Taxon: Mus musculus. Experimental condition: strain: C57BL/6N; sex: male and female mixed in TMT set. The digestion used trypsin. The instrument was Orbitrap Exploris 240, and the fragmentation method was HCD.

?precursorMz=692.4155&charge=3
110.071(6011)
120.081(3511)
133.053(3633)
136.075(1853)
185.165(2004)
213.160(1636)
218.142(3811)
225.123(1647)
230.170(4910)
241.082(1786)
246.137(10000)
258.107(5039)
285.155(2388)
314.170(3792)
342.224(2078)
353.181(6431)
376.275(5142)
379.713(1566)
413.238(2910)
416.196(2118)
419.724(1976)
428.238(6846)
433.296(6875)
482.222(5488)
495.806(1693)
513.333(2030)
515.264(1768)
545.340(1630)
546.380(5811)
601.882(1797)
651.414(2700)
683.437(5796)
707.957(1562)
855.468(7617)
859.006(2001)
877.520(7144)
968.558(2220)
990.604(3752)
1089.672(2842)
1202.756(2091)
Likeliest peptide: [+229.1629]-LGNM[+15.9949]IVIVLGHHLGK[+229.1629] [very likely]
Formula: C89[13C]8H165N23[15N]2O22S; Precursor mass error: -11.8 ppm; Intensity explained: 42%; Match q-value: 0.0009; Neutral mass: 2074.225 Da; Order taken from the database: L1-M4, G10-H11
Interpreted peaks:
877.520 y6
433.296 y2
110.071 imm. H
546.380 y3
683.437 y4
376.275 y1
230.170 tag ion
990.604 y7
1089.672 y8
651.414 y10++
1202.756 y9
342.224 y4++
601.882 y9++
495.806 y7++
545.340 y8++
707.957 y11++